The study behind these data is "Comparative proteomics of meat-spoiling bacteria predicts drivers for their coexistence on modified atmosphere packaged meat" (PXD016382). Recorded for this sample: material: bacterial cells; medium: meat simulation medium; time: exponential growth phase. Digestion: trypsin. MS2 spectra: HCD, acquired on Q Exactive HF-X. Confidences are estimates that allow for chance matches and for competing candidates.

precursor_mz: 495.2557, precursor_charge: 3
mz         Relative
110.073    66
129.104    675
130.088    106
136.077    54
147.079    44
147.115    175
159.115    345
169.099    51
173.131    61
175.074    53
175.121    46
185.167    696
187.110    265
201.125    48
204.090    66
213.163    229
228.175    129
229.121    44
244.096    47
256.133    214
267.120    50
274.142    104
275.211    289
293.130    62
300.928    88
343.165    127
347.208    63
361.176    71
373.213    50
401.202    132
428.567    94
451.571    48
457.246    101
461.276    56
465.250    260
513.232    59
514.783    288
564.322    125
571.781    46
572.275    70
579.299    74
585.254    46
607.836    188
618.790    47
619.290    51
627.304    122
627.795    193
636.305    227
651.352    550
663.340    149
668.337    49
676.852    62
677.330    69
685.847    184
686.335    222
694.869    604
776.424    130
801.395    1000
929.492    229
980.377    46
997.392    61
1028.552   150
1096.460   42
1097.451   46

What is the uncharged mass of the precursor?
1482.745 Da [(m/z − 1.00728) × 3].

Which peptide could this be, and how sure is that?
1) IVEDNHLSDADKK [secure, 99%]

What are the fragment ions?
  185.167 a2
  129.104 y1-H2O
  275.211 y2
  187.110 y3-NH3(2+)
  213.163 b2
  636.305 y11(2+)
  627.795 y11-NH3(2+)
  147.115 y1
  663.340 y6
  776.424 y7
  627.304 y11-H2O(2+)
  130.088 y1-NH3
  457.246 y8(2+)
  677.330 y12-NH3(2+)
  110.073 immonium H
  461.276 y4
  373.213 y3-NH3
  571.781 y10(2+)

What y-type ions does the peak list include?
y1, y2, y4, y6, y7, y8, y10 and y11.

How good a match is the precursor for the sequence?
The expected m/z is 495.2511, making the error +9.3 ppm.

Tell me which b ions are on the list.
b2.